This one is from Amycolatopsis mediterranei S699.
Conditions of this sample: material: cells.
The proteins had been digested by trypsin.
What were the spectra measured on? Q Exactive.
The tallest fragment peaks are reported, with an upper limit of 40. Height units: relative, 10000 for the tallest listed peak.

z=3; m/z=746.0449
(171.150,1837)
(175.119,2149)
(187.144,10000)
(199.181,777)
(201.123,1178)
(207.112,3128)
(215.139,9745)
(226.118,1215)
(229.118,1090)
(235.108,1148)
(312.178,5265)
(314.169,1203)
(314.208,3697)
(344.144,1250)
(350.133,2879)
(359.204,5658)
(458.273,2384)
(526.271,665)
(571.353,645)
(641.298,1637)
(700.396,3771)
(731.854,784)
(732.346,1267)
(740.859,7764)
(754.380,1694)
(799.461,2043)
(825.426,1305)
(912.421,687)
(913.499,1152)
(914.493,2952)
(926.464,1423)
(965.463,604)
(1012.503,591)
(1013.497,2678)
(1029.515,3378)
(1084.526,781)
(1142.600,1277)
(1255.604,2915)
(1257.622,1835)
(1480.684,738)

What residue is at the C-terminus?
Arginine (R)

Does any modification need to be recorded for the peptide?
No.

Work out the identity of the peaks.
175.119  y1 +R
312.178  y2 +H
526.271  y4 +VD
641.298  y5 +D
754.380  y6 +L
825.426  y7 +A
926.464  y8 +T
1013.497  y9 +S
1084.526  y10 +A
1255.604  y12 +GN
740.859  y14^2 +PQ
912.421  y17^2 +DLD
215.139  b2 +TL
314.208  b3 +V
731.854  y14-18^2
732.346  y14-17^2
187.144  a2
201.123  int(DL-28)
226.118  int(PQ)
229.118  int(DL)
314.169  int(VVD)
344.144  int(DLD)

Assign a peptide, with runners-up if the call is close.
TLVVDLDPQGNASTALDVDHR
ID confidence: near certain, 99%

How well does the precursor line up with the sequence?
The calculated value is m/z 746.0450, and the resulting error is -0.1 ppm.

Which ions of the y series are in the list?
y1, y2, y4, y5, y6, y7, y8, y9, y10, y12, y14 and y17.

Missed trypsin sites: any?
Missed sites: 0.